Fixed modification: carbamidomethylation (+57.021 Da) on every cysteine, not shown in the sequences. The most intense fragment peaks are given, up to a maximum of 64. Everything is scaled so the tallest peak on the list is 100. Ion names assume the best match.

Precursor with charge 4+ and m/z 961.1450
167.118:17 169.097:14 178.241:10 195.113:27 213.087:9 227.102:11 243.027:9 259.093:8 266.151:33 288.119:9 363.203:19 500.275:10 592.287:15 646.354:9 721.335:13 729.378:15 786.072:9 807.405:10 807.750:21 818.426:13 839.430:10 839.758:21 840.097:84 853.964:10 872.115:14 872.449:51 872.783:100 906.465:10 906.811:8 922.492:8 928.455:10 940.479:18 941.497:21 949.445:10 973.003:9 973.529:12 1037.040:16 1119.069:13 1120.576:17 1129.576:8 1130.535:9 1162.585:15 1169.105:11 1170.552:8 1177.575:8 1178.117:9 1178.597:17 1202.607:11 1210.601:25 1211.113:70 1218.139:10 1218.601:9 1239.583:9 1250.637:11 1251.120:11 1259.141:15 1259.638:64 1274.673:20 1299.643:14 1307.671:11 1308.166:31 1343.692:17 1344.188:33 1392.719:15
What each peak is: 592.287 (y(5)) | 721.335 (y(6)) | 949.445 (y(8)) | 500.275 (b(5)) | 1177.575 (b(12))
Ranked matches:
* VTDALPEPEPAGAMAAS[Phospho]EEGEEEEDEEDLEAMQSR	weak, 60%
* other	weak, 40%
Measured neutral mass: 3840.551 Da

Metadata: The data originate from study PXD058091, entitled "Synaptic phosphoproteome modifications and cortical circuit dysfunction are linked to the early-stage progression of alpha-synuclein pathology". The biological material was derived from Mus musculus. The sample: strain: C57; material: sensorimotor cortex homogenate; treatment: monomeric alpha-synuclein (control); time: 3 months post-injection; extract: phosphopeptide enrichment (PolyMAC). Digestion: trypsin. The spectra come from Orbitrap Fusion Lumos, and fragmentation was by HCD.